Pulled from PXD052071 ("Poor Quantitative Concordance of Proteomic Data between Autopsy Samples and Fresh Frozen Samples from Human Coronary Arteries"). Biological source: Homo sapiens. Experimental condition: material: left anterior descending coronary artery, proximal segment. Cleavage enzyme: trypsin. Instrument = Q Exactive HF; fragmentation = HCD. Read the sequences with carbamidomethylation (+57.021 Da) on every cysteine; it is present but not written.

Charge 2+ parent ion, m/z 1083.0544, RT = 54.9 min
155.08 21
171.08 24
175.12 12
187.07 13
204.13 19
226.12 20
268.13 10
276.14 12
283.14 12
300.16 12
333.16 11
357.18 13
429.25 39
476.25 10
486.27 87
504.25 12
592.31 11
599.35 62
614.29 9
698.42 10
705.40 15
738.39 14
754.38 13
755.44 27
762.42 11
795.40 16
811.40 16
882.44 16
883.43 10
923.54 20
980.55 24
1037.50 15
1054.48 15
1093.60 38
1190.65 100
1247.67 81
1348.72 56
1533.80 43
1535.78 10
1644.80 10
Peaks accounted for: {"y1 +R": 175.12, "y4 +PVD": 486.27, "y5 +I": 599.35, "y10": 1190.65, "y13-NH3": 1533.80}
First choice: WKEGNFNVYLSDLIPVDR (low, 60%) / ENIFQQHRGLPPRQTMGR (very low, 5%) / something unlisted (very low, 35%)
The fragments do not clearly separate these candidates.
Neutral mass: 2164.094 Da